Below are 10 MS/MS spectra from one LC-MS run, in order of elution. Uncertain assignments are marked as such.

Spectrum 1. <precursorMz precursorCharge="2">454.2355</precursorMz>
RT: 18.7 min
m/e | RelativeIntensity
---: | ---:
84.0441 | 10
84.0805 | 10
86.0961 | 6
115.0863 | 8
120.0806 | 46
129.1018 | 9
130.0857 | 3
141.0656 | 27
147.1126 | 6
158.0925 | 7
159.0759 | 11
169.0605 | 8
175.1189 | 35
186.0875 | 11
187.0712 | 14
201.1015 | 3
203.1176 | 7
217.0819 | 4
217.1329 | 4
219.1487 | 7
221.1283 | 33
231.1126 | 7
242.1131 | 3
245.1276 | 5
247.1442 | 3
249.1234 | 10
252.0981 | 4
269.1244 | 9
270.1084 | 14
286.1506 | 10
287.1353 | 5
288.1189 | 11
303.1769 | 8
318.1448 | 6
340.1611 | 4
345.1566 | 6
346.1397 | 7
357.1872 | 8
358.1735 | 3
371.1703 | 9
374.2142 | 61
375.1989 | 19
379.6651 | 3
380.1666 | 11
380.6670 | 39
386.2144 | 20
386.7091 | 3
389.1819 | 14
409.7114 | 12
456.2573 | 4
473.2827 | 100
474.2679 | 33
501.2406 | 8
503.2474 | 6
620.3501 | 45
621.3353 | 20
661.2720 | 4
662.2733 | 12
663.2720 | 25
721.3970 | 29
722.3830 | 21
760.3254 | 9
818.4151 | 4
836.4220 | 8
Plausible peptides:
#1 AN(deam)TFVAQR 0.98
Matched peaks: 84.04 [immonium Q-17], 120.08 [immonium F], 158.09 [y1-17], 159.08 [a2], 169.06 [b2-18], 175.12 [y1], 187.07 [b2], 217.08 [int. N(deam)T], 219.15 [int. FV-28], 221.13 [int. TF-28], 231.11 [int. TF-18], 247.14 [int. FV], 249.12 [int. TF], 270.11 [b3-18], 286.15 [y2-17], 288.12 [b3], 303.18 [y2], 357.19 [y3-17], 374.21 [y3], 409.71 [y7-18^2+], 456.26 [y4-17], 473.28 [y4], 620.35 [y5], 721.40 [y6], 818.42 [y7-18], 836.42 [y7]

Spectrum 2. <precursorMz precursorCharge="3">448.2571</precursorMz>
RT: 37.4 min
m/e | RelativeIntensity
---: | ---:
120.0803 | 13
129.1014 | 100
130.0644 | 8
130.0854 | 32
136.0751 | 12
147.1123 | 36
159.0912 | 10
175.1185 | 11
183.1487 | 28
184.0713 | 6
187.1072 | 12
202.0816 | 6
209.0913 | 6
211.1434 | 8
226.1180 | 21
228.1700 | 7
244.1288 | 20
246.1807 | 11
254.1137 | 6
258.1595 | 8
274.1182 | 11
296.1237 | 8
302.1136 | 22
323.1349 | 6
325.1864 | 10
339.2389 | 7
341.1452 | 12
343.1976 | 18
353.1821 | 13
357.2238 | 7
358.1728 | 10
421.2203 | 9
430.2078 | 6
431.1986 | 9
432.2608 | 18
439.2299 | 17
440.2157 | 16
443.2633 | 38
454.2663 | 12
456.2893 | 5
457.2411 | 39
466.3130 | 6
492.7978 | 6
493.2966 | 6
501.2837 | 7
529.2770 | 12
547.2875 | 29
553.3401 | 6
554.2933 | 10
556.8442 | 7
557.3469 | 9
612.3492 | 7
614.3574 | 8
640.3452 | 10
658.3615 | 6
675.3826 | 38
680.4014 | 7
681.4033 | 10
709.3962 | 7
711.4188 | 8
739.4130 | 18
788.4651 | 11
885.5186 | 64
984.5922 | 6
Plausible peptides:
#1 NDKVPIKDWVK selected as M+1 0.99
Matched peaks: 129.10 [y1-18], 130.09 [y1-17], 147.11 [y1], 159.09 [immonium W], 183.15 [int. PI-28], 202.08 [a2], 211.14 [int. PI], 228.17 [y2-18], 244.13 [int. DK], 246.18 [y2], 274.12 [int. DW-28], 302.11 [int. DW], 325.19 [b6-18^2+], 339.24 [int. PIK], 341.15 [b3-17], 343.20 [int. DKV], 358.17 [b3], 430.21 [int. KDW], 432.26 [y3], 439.23 [b4-18], 440.22 [b4-17], 443.26 [y7^2+], 454.27 [int. PIKD], 457.24 [b4], 492.80 [y8^2+], 493.30 [y8^2+ isotope], 529.28 [y4-18], 547.29 [y4], 554.29 [b5], 556.84 [y9^2+], 557.35 [y9^2+ isotope], 614.36 [y10^2+], 640.35 [int. PIKDW], 658.36 [y5-17], 675.38 [y5], 739.41 [int. PIKDWV], 788.47 [y6], 885.52 [y7], 984.59 [y8]

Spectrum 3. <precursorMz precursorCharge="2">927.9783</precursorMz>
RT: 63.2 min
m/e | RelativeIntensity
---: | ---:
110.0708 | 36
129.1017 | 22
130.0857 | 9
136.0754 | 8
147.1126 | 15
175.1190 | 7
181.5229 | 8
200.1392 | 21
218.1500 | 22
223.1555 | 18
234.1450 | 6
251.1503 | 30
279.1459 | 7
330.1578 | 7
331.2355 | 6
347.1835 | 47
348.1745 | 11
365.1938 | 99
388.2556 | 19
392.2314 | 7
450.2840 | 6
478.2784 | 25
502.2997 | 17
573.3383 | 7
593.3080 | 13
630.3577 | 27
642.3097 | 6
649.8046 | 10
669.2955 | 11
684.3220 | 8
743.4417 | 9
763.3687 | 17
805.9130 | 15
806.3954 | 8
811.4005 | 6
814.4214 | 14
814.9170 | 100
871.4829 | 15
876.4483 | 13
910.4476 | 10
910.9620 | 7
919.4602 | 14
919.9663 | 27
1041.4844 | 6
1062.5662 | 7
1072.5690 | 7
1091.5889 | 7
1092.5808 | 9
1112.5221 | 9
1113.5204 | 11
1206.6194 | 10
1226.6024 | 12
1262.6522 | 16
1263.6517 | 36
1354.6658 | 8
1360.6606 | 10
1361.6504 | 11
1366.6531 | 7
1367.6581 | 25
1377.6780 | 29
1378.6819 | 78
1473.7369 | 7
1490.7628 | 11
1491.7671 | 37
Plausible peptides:
#1 NIHLN(deam)GNYGGALGANGLAK 0.98
Matched peaks: 110.07 [immonium H], 129.10 [y1-18], 130.09 [y1-17], 136.08 [immonium Y], 147.11 [y1], 200.14 [a2], 218.15 [y2], 223.16 [int. IH-28], 251.15 [int. IH], 331.24 [y3], 347.18 [b3-18], 365.19 [b3], 388.26 [y4], 450.28 [a4], 478.28 [b4], 502.30 [y5], 573.34 [y6], 593.31 [b5], 630.36 [y7], 743.44 [y8], 814.42 [y17^2+], 919.46 [precursor-17^2+], 919.97 [precursor-17^2+ isotope], 1041.48 [b10], 1091.59 [y12], 1112.52 [b11], 1113.52 [b11 isotope], 1262.65 [y14], 1360.66 [y15-17], 1377.68 [y15], 1473.74 [y16-17], 1490.76 [y16]

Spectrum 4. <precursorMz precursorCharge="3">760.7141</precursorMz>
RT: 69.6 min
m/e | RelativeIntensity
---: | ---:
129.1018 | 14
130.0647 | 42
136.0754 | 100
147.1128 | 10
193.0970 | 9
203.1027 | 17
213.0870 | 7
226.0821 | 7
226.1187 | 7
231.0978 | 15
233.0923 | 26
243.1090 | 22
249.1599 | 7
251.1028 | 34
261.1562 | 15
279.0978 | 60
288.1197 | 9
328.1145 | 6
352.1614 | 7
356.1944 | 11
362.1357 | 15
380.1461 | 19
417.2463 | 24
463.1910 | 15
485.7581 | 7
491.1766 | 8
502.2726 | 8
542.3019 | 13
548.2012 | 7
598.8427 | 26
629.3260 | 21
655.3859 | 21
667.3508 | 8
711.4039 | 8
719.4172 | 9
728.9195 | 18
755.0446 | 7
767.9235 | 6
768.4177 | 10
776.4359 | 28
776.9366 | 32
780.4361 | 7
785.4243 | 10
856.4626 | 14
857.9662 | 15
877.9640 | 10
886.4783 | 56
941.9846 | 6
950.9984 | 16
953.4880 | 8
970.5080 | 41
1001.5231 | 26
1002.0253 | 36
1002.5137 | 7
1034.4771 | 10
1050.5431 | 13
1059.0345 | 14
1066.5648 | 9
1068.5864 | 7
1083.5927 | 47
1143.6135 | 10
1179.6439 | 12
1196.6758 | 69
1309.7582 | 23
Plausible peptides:
#1 YDTEGYNQILLNARPN(deam)GVNK 0.98
Matched peaks: 129.10 [y1-18], 136.08 [immonium Y], 147.11 [y1], 203.10 [int. TE-28], 213.09 [int. PN(deam)], 231.10 [int. TE], 243.11 [int. NQ], 251.10 [a2], 261.16 [y2], 279.10 [b2], 288.12 [int. TEG], 356.19 [int. NQI], 362.14 [b3-18], 380.15 [b3], 417.25 [y4], 463.19 [int. GYNQ], 485.76 [y9^2+], 491.18 [b4-18], 542.30 [y10^2+], 548.20 [b5-18], 598.84 [y11^2+], 629.33 [y6], 655.39 [y12^2+], 719.42 [y13^2+], 755.04 [precursor-17^3+], 767.92 [y14-17^2+], 776.44 [y14^2+], 776.94 [y14^2+ isotope], 785.42 [y7], 856.46 [y8], 857.97 [y15^2+], 877.96 [y16-17^2+], 886.48 [y16^2+], 941.98 [y17-18^2+], 951.00 [y17^2+], 953.49 [y9-17], 970.51 [y9], 1001.52 [y18^2+], 1002.03 [y18^2+ isotope], 1059.03 [y19^2+], 1066.56 [y10-17], 1083.59 [y10], 1179.64 [y11-17], 1196.68 [y11], 1309.76 [y12]

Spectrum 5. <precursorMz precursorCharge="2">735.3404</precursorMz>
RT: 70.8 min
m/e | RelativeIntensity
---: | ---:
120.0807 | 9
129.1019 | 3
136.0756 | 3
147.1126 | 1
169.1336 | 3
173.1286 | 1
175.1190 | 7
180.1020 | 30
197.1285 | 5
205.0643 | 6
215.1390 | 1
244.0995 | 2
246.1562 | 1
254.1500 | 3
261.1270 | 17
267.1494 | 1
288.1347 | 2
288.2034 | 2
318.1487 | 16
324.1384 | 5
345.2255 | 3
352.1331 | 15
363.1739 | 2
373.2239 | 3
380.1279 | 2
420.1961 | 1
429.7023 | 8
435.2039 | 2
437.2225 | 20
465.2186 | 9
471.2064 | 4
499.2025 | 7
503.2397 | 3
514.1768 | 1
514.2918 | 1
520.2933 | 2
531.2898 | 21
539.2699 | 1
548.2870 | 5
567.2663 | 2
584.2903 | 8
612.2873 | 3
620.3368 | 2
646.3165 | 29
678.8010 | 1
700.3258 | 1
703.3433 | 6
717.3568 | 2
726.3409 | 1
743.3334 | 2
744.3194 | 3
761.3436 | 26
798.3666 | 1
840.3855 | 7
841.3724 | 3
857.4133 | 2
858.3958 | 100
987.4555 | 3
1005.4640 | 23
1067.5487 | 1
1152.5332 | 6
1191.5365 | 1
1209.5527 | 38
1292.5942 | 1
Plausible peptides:
#1 IM(ox)GFFPN(deam)DGEVAR 0.99
Matched peaks: 120.08 [immonium F], 175.12 [y1], 197.13 [b2-64], 205.06 [int. M(ox)G], 246.16 [y2], 254.15 [b3-64], 261.13 [b2], 318.15 [b3], 345.23 [y3], 352.13 [int. M(ox)GF], 429.70 [y8^2+], 437.22 [a4], 465.22 [b4], 499.20 [int. M(ox)GFF], 503.24 [y9^2+], 514.18 [int. PN(deam)DGE], 531.29 [y5], 548.29 [b5-64], 584.29 [a5], 612.29 [b5], 646.32 [y6], 678.80 [y12^2+], 703.34 [precursor-64^2+], 726.34 [precursor-18^2+], 743.33 [y7-18], 744.32 [y7-17], 761.34 [y7], 840.39 [y8-18], 841.37 [y8-17], 858.40 [y8], 987.46 [y9-18], 1005.46 [y9], 1152.53 [y10], 1191.54 [y11-18], 1209.55 [y11], 1292.59 [y12-64]

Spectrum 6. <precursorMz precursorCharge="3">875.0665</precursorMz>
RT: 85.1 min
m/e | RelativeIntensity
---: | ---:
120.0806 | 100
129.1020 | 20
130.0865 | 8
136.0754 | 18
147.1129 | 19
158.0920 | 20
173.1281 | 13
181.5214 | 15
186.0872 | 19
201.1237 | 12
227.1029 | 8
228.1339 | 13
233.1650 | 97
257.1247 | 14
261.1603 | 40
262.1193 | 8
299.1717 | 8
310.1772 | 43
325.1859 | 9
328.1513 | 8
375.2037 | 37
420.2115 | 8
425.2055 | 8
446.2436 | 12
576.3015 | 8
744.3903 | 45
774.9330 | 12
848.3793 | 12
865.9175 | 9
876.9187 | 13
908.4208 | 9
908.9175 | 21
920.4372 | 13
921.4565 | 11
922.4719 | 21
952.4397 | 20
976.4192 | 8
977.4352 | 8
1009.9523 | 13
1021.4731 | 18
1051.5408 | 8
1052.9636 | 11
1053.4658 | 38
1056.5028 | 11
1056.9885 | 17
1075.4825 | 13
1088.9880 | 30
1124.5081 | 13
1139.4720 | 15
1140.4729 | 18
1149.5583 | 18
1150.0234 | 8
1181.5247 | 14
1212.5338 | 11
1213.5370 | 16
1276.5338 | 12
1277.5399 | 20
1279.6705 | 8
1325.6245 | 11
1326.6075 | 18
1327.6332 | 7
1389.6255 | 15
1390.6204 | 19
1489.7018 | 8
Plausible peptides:
#1 FLNAASDSPETVLHYEFM(ox)QDYK selected as M+2 0.70
#2 FLNAASDSPETVLHYEFM(ox)Q(deam)DYK selected as M+1 0.25
The extra dalton could be deamidation or an isotope peak.
Matched peaks, assuming the first: 120.08 [immonium F], 129.10 [y1-18], 130.09 [y1-17], 136.08 [immonium Y], 147.11 [y1], 158.09 [int. NA-28], 173.13 [int. TV-28], 186.09 [int. NA], 201.12 [int. TV], 227.10 [int. PE], 228.13 [int. LN], 233.17 [a2], 257.12 [int. NAA], 261.16 [b2], 299.17 [int. LNA], 310.18 [y2], 328.15 [int. PET], 375.20 [b3], 425.21 [y3], 446.24 [b4], 908.42 [y14^2+], 908.92 [y14^2+ isotope], 952.44 [b17-18^2+], 976.42 [y7], 1052.96 [y17^2+], 1053.47 [y17^2+ isotope], 1075.48 [y8-64], 1139.47 [y8], 1140.47 [y8 isotope], 1212.53 [y9-64], 1213.54 [y9-64 isotope], 1276.53 [y9], 1277.54 [y9 isotope], 1325.62 [y10-64], 1389.63 [y10], 1390.62 [y10 isotope]

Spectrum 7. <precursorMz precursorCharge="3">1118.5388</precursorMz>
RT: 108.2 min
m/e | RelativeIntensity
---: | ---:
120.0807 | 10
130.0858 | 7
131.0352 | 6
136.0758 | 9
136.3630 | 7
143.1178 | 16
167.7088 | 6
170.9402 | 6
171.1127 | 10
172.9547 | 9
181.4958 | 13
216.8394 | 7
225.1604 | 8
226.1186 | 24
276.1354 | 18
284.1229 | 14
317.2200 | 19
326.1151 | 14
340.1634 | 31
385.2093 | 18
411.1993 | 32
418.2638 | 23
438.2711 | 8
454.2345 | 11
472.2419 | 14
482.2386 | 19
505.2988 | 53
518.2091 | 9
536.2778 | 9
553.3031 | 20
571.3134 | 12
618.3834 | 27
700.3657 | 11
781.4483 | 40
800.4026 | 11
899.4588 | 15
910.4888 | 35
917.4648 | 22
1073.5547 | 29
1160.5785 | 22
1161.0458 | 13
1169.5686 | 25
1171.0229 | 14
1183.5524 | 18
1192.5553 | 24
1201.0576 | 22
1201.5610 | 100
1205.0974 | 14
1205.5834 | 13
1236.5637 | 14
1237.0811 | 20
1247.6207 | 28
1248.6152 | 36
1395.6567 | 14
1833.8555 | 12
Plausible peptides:
#1 GLVDSVFQAPDNSGTHYAVM(ox)SSYEYISTGLK selected as M+1 0.85
#2 other 0.15
Matched peaks: 120.08 [immonium F], 130.09 [y1-17], 136.08 [immonium Y], 143.12 [a2], 171.11 [b2], 276.14 [int. FQ], 284.12 [int. APD], 317.22 [y3], 385.21 [b4], 418.26 [y4], 454.23 [b5-18], 472.24 [b5], 505.30 [y5], 553.30 [b6-18], 571.31 [b6], 618.38 [y6], 700.37 [b7-18], 781.45 [y7], 899.46 [b9-18], 910.49 [y8], 917.46 [b9], 1073.55 [y9], 1160.58 [y10], 1247.62 [y11], 1248.62 [y11 isotope]

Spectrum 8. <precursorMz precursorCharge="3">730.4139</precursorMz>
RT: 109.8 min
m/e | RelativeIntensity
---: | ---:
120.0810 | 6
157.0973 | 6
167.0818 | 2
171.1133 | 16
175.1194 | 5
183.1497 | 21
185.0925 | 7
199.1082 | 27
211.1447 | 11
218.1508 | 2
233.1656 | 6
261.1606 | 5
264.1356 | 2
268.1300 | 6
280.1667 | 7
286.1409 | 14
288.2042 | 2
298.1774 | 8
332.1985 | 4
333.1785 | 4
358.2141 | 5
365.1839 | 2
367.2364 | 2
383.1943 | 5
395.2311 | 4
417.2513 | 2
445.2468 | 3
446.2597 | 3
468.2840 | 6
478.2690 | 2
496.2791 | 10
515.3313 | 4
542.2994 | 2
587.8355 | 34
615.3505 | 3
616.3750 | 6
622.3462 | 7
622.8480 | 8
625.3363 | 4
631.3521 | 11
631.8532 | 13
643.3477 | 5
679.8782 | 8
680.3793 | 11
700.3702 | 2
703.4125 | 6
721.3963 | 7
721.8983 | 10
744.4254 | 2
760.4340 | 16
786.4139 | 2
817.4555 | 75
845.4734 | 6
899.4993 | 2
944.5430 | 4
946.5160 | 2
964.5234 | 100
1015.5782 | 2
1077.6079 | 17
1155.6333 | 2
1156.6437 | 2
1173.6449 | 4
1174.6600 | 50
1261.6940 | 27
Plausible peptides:
#1 LFAVGTGASLVGTAVTNALIN(deam)AK 0.85
#2 other 0.15
Matched peaks: 120.08 [immonium F], 218.15 [y2], 233.17 [a2], 261.16 [b2], 332.20 [b3], 333.18 [y3], 446.26 [y4], 744.43 [y7], 786.41 [b9-18], 845.47 [y8], 899.50 [b10-18], 944.54 [y9], 1015.58 [y10], 1155.63 [y12-18], 1156.64 [b13-18], 1173.64 [y12], 1174.66 [b13]

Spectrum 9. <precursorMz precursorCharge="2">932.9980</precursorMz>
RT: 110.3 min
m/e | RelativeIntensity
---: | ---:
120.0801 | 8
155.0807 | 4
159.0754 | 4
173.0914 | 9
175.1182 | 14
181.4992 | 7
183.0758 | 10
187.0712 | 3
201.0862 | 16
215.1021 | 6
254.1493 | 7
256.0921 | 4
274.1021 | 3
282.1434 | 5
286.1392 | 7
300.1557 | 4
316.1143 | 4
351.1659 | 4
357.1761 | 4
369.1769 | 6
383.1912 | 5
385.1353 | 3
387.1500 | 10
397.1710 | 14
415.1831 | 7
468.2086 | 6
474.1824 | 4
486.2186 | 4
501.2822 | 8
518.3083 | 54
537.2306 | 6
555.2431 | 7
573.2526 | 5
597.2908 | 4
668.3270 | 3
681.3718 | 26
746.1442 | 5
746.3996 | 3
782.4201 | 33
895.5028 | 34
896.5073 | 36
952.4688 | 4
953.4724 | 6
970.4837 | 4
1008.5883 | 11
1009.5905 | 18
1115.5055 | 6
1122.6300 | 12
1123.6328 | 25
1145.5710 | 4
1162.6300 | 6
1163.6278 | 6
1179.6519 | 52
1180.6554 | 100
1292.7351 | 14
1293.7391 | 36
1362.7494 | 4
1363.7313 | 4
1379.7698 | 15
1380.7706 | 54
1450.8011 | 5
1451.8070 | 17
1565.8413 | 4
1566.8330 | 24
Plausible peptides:
#1 EAVN(deam)ASLGNLLTYPFVR 0.99
Matched peaks: 120.08 [immonium F], 159.08 [int. AS], 173.09 [a2], 175.12 [y1], 183.08 [b2-18], 187.07 [int. N(deam)A], 201.09 [b2], 215.10 [int. VN(deam)], 256.09 [int. N(deam)AS-18], 274.10 [int. N(deam)AS], 282.14 [b3-18], 286.14 [int. AVN(deam)], 300.16 [b3], 357.18 [int. AVN(deam)A], 397.17 [b4-18], 415.18 [b4], 468.21 [b5-18], 486.22 [b5], 501.28 [y4-17], 518.31 [y4], 555.24 [b6-18], 573.25 [b6], 668.33 [b7-18], 681.37 [y5], 782.42 [y6], 895.50 [y7], 896.51 [y7 isotope], 952.47 [b10-18], 970.48 [b10], 1008.59 [y8], 1122.63 [y9], 1162.63 [y10-17], 1163.63 [y10-17 isotope], 1179.65 [y10], 1292.74 [y11], 1362.75 [y12-17], 1379.77 [y12], 1450.80 [y13], 1565.84 [y14]

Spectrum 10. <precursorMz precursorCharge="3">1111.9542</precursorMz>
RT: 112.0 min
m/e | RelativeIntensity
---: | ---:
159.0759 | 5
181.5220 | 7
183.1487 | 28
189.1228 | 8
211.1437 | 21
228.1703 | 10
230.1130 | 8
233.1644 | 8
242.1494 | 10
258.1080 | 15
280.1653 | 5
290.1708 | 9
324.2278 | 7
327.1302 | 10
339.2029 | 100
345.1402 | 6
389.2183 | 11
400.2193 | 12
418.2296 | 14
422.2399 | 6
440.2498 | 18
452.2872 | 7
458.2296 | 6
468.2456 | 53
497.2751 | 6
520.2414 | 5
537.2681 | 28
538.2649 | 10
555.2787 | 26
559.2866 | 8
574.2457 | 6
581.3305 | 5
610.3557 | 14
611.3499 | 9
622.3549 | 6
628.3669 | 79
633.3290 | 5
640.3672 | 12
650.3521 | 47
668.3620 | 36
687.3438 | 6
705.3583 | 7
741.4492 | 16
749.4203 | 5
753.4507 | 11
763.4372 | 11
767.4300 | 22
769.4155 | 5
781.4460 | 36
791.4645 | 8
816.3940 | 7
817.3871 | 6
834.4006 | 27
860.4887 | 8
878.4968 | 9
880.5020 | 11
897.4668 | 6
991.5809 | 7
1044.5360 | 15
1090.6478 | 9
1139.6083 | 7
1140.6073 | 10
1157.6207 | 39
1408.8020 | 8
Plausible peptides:
#1 FIQSTQEPLLPLQESLVPLQESLLPLQTGL selected as M+2 0.90
Matched peaks: 189.12 [y2], 233.16 [a2], 290.17 [y3], 324.23 [int. PLL], 327.13 [int. QES-18], 339.20 [int. PLQ], 345.14 [int. QES], 389.22 [b3], 400.22 [y4-18], 418.23 [y4], 440.25 [int. PLQT], 452.29 [int. LPLQ], 468.25 [int. QEPL], 497.28 [int. PLQTG], 555.28 [int. PLQES], 559.29 [b5-18], 610.36 [y6-18], 628.37 [y6], 668.36 [int. PLQESL], 687.34 [b6-18], 705.36 [b6], 741.45 [y7], 816.39 [b7-18], 834.40 [b7], 1044.54 [b9], 1139.61 [b10-18], 1140.61 [b10-18 isotope], 1157.62 [b10], 1408.80 [y13]

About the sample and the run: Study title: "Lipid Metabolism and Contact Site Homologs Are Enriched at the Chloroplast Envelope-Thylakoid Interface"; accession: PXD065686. The sample was sourced from Lathyrus oleraceus. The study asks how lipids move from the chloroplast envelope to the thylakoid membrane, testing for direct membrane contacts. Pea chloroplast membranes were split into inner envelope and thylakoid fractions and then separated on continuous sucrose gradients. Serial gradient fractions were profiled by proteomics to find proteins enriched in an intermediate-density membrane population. Experimental condition: material: chloroplast membrane fraction; extract: sucrose gradient membrane fraction, in-gel tryptic digest. Proteins were cut into peptides with trypsin. MS used: Orbitrap Eclipse.